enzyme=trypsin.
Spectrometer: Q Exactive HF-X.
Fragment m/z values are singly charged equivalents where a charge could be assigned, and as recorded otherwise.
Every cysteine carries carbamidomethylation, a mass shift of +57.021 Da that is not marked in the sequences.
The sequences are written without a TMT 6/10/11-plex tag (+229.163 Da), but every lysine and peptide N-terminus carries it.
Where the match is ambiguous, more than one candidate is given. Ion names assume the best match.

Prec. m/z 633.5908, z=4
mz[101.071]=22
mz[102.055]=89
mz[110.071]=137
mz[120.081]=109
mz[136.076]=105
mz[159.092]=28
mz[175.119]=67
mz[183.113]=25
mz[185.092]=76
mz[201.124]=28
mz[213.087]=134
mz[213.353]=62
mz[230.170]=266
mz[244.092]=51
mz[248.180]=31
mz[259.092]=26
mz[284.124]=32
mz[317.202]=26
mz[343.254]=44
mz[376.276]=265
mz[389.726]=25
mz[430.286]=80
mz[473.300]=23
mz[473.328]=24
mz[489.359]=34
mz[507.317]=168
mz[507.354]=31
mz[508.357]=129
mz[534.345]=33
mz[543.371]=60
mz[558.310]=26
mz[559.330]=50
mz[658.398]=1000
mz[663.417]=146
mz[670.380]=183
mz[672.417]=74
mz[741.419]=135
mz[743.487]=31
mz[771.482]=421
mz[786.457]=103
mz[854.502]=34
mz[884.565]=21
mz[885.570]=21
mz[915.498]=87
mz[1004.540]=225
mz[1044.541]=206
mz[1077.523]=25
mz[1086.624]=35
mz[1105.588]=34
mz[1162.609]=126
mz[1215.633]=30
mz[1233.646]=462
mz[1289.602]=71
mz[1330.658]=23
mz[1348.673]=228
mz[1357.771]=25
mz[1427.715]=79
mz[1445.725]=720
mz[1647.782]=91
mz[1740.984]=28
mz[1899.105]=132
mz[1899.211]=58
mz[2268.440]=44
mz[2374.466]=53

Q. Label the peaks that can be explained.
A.
- 102.055: imm. E
- 175.119: y1
- 183.113: int(IS-H2O)
- 185.092: int(DP-CO)
- 201.124: int(IS)
- 213.087: int(DP)
- 230.170: tag ion
- 244.092: int(DAG)
- 284.124: int(PDA)
- 317.202: b1
- 389.726: y4++
- 430.286: b2
- 543.371: b3
- 658.398: b4
- 663.417: y3
- 743.487: a5
- 771.482: b5
- 884.565: b6
- 885.570: b6 M+1
- 1004.540: y6
- 1086.624: b8
- 1105.588: y7
- 1162.609: y8
- 1215.633: y9-H2O
- 1233.646: y9
- 1330.658: y10-H2O
- 1348.673: y10
- 1427.715: y11-H2O
- 1445.725: y11
- 1647.782: y13

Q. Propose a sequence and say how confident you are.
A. {"SLLDIISDPDAGTPEDKMR": "99%"}

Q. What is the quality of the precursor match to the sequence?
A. The theoretical value, m/z 633.5911, yields a relative error of -0.5 ppm.